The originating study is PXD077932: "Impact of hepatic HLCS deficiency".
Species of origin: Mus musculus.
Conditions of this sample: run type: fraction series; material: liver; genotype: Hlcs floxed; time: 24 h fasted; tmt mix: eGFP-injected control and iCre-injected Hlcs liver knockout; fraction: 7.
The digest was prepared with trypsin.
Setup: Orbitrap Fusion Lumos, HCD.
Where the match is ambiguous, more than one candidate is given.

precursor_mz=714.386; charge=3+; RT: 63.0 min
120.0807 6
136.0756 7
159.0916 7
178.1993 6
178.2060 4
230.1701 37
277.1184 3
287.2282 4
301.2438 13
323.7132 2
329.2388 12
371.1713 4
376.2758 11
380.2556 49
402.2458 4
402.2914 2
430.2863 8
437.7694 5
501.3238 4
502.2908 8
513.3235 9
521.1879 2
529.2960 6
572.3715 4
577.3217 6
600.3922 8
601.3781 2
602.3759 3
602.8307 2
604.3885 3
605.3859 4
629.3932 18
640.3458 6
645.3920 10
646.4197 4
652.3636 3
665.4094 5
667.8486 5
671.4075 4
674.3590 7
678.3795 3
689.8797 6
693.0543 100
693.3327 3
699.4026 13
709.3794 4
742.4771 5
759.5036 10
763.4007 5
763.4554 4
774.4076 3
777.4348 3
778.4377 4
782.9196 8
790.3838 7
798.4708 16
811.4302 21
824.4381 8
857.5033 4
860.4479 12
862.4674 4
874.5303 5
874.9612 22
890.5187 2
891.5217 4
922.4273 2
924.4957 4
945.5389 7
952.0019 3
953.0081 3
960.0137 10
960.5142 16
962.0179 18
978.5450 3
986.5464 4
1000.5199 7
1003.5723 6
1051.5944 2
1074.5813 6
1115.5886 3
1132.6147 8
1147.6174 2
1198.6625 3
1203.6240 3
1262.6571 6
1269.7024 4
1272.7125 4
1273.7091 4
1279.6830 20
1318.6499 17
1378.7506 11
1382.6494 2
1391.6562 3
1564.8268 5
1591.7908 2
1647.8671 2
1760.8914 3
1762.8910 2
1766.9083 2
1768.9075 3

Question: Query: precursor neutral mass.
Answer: It is 2140.136 Da, since (m/z − 1.00728) × 3 gives that value.

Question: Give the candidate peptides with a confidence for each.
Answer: (+229.16)-VTM(+15.99)WVFEEDIGGRK(+229.16)
Confidence: 99%

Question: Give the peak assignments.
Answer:
376.2758  y1 +K(+229.16)
646.4197  y4 +GGR
323.7132  y4 2+
759.5036  y5 +I
380.2556  y5 2+
874.5303  y6 +D
437.7694  y6 2+
1003.5723  y7 +E
502.2908  y7 2+
1132.6147  y8 +E
1279.6830  y9 +F
640.3458  y9 2+
1378.7506  y10 +V
689.8797  y10 2+
1564.8268  y11 +W
782.9196  y11 2+
329.2388  b1 +(+229.16)-V
430.2863  b2 +T
577.3217  b3 +M(+15.99)
763.4007  b4 +W
862.4674  b5 +V
1382.6494  b9
572.3715  y3-NH3
629.3932  y4-NH3
742.4771  y5-NH3
857.5033  y6-NH3
986.5464  y7-NH3
1115.5886  y8-NH3
1262.6571  y9-NH3
774.4076  y11-NH3 2+
1647.8671  y12-CH4SO
513.3235  b3-CH4SO
699.4026  b4-CH4SO
798.4708  b5-CH4SO
945.5389  b6-CH4SO
1074.5813  b7-CH4SO
1203.6240  b8-CH4SO
1318.6499  b9-CH4SO
301.2438  a1
402.2914  a2
693.0543  precursor-CH4SO 3+
521.1879  internal FEED
120.0807  imm. F
159.0916  imm. W
230.1701  tag ion

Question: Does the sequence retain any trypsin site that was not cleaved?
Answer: n = 1; after R13.

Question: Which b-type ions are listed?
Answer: b1, b2, b3, b4, b5 and b9.

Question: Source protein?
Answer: Glycerol-3-phosphate dehydrogenase [NAD(+)], cytoplasmic (Gpd1, P13707), residues 36 to 49.

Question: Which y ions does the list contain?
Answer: y1, y4, y5, y6, y7, y8, y9, y10 and y11.